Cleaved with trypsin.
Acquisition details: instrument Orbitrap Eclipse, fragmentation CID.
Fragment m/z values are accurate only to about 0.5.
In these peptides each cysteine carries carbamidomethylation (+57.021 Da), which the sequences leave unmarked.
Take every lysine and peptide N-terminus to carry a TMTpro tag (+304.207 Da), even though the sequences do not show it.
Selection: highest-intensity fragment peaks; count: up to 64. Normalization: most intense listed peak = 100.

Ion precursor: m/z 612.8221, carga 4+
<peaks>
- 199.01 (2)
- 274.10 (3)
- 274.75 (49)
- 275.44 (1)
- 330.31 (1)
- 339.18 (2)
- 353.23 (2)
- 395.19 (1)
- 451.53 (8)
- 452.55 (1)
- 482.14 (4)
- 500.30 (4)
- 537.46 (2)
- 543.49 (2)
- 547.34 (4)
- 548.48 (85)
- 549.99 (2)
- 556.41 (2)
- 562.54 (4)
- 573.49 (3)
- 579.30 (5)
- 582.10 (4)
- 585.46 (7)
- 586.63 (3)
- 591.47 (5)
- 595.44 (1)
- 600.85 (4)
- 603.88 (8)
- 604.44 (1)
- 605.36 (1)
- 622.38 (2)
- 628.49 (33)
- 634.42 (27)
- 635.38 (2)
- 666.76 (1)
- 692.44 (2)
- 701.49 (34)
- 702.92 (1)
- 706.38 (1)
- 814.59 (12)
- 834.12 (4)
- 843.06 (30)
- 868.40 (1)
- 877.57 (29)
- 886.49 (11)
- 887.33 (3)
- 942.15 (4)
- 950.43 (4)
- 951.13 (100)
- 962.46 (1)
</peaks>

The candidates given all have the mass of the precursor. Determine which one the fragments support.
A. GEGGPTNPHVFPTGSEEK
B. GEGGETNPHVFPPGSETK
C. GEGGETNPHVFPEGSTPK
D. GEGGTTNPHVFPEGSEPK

Option D: GEGGTTNPHVFPEGSEPK. b and y ions matched to peaks: 5 for A, 7 for B, 8 for C and 14 for D.

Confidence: firm
Ions assigned:
m/z 274.75: y2^2 or b3^2
m/z 451.53: y1
m/z 452.55: y1+i
m/z 548.48: y2 or b3
m/z 634.42: y15^3
m/z 701.49: b11^2
m/z 814.59: b13^2
m/z 834.12: b14-H2O^2
m/z 843.06: b14^2
m/z 877.57: b15-H2O^2
m/z 886.49: b15^2
m/z 950.43: y6
m/z 951.13: y15^2 or b16^2